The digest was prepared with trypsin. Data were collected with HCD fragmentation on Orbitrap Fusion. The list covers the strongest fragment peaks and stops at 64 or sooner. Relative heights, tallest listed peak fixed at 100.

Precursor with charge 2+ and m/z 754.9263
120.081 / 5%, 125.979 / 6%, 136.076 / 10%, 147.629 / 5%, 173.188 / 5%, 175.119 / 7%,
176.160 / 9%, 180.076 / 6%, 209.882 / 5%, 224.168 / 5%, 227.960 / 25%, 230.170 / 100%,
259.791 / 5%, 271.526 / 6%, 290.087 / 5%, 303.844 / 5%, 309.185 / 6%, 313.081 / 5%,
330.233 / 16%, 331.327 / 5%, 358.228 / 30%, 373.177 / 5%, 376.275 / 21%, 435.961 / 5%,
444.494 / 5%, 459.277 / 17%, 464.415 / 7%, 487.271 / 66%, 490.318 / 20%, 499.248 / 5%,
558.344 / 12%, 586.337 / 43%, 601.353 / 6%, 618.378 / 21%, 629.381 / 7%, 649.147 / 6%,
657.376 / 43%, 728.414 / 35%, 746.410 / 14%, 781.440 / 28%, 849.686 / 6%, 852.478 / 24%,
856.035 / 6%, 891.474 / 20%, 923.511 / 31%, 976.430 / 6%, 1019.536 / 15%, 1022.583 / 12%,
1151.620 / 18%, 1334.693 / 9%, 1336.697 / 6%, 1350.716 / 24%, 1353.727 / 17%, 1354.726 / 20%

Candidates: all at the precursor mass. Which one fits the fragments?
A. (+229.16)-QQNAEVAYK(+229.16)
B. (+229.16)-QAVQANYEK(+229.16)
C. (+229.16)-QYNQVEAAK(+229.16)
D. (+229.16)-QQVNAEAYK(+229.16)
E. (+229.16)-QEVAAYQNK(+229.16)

Candidate E.

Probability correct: 99%
Annotated peaks:
Imm-Y: 136.076
cleaved tag: 230.170
a1: 330.233
b1: 358.228
y1: 376.275
a2: 459.277
b2: 487.271
y2: 490.318
a3: 558.344
b3: 586.337
y3-NH3: 601.353
y3: 618.378
a4: 629.381
b4: 657.376
b5: 728.414
p-NH3(2+): 746.410
y4: 781.440
y5: 852.478
b6: 891.474
y6: 923.511
b7: 1019.536
y7: 1022.583
y8: 1151.620